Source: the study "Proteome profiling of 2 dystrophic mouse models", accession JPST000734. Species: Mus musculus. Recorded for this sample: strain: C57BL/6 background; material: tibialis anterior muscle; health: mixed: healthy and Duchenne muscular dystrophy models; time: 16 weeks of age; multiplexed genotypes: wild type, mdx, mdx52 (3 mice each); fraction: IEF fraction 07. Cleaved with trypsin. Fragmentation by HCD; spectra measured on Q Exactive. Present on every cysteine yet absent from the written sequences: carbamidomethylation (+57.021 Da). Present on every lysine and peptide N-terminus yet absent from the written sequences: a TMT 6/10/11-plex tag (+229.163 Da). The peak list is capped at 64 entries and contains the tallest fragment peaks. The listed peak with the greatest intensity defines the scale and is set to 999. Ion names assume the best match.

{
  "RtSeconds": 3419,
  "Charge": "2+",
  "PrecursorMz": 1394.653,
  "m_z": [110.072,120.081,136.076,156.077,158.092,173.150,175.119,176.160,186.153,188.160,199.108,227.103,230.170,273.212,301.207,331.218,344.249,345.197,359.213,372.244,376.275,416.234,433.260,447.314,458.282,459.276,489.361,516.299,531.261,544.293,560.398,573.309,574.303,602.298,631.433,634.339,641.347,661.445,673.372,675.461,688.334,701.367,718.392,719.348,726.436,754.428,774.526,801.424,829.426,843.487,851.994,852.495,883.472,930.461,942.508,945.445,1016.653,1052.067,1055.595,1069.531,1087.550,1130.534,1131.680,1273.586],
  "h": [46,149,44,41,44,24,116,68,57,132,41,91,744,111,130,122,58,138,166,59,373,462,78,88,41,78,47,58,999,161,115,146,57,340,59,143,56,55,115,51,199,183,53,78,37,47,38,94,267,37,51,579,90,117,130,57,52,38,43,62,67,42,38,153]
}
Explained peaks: 175.12 -> y1; 719.35 -> y5; 945.45 -> y7; 1273.59 -> y11; 359.21 -> b1; 416.23 -> b2; 531.26 -> b3; 602.30 -> b4; 701.37 -> b5; 829.43 -> b6; 942.51 -> b7; 1055.60 -> b8; 158.09 -> y1-NH3; 331.22 -> a1; 574.30 -> a4; 673.37 -> a5; 120.08 -> Imm-F; 136.08 -> Imm-Y; 230.17 -> intact tag
Likeliest peptide: EGDAVQLLCQGDGSPSPEYSFFR, firm, 99%
Modifications: only the fixed ones; Elemental formula: C119[13C]4H183N30[15N]O41S; Calculated mass: 2787.3013 Da; Explained intensity: 50%; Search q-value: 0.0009; Protein: Basal cell adhesion molecule (Bcam, Q9R069); Residues: 276-298; Species: Mus musculus; Observed mass: 2787.291 Da; Order not shown by the fragments: C9-D12, G13-S16, P17-E18, Y19-F22